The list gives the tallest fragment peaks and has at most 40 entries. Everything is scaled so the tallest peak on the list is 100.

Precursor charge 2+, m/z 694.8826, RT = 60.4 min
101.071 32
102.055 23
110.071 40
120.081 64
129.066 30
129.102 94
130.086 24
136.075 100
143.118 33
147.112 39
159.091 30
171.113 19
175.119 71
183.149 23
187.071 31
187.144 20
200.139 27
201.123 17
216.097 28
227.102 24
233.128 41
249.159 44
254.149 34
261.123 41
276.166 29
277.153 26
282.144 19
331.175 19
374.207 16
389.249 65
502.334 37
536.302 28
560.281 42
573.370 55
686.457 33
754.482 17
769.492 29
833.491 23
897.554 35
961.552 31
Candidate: EGIQQM(ox)LAILTR
Conf.: 99%
Mods: oxidation on M6; Bonds covered: 9 of 11; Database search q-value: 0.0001; Observed mass: 1387.751 Da
Fragment ions: immonium Q (101.07) | a1 (102.06) | y1 (175.12) | b2 (187.07) | y2 (276.17) | b3-H2O (282.14) | y3 (389.25) | y4 (502.33) | y9-H2O++ (536.30) | y5 (573.37) | y6 (686.46) | y7-CH4SO (769.49) | y7 (833.49) | y8-CH4SO (897.55) | y8 (961.55)

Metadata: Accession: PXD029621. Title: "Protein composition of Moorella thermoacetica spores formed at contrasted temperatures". Sample source (organism): Moorella thermoacetica ATCC 39073. The proteins were cleaved with trypsin. The fragmentation method was HCD, and the measurements were made on Exactive Plus.